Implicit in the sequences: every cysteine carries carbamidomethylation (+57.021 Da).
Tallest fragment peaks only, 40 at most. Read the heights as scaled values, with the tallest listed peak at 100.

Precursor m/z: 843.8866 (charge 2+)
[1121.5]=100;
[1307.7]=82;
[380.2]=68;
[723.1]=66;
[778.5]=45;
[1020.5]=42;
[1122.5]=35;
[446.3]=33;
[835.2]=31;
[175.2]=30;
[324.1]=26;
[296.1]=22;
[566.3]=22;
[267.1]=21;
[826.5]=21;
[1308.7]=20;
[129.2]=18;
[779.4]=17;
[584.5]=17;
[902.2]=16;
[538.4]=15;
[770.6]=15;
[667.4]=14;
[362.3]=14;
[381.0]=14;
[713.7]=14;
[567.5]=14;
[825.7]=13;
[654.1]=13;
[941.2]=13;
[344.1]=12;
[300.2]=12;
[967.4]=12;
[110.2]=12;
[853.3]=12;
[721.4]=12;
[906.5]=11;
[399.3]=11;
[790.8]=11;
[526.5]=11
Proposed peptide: IEHWTNQGAQMSER
Conf.: 99%
Close rivals: -
Mods: none
Elemental formula: C70H107N23O24S
Mass error: +0.4 ppm
Backbone bonds with an ion: 8 of 13
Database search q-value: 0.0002
Residues the ladder does not order: I1-E2, A9-E13
Ion assignments:
ion	m/z
imm. H	110.2
y1	175.2
b3-18	362.3
b3	380.2
b3 iso1	381.0
b4	566.3
b5	667.4
y6	721.4
y12(2+)	723.1
y7	778.5
y7 iso1	779.4
prec-18(2+)	835.2
y8	906.5
y9	1020.5
y10	1121.5
y10 iso1	1122.5
y11	1307.7
y11 iso1	1308.7

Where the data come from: Material from Buchnera aphidicola str. APS (Acyrthosiphon pisum) was analysed. Sample details: strain: APS (symbiont of Acyrthosiphon pisum); material: Buchnera cells isolated from pea aphids; host: Acyrthosiphon pisum line LSR1, 4th instar. Protease: trypsin. For these measurements the instrument was Orbitrap Fusion. Low-resolution MS/MS; allow 0.5 m/z on fragment masses.